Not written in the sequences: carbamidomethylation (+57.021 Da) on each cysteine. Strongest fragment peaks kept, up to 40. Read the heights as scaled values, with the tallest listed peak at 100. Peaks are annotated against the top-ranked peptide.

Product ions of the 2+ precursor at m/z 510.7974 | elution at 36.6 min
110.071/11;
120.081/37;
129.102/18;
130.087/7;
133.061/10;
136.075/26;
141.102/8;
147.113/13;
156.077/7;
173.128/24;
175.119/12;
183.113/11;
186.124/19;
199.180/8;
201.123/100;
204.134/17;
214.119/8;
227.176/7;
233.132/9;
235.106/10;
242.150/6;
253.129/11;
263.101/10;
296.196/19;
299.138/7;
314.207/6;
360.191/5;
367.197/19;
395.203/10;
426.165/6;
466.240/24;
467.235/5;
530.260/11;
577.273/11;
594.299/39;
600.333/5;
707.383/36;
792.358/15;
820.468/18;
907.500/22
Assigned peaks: 175.119 = y1 | 395.203 = y3 | 466.240 = y4 | 594.299 = y5 | 707.383 = y6 | 820.468 = y7 | 907.500 = y8 | 201.123 = b2 | 314.207 = b3 | 577.273 = y5-NH3 | 183.113 = b2-H2O | 296.196 = b3-H2O | 173.128 = a2 | 199.180 = int(LL-CO) | 227.176 = int(LL) | 242.150 = int(LQ) | 136.075 = Imm-Y
Top hit: LSLLQAGYR
Assignment confidence: almost certain
Chemical formula: C46H77N13O13 | Calculated monoisotopic mass: 1019.5764 Da | Error: +3.8 ppm | Backbone bonds with an ion: 7 of 8

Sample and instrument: Digestion of the proteins employed trypsin. Spectra were acquired by HCD fragmentation; the instrument was Q Exactive.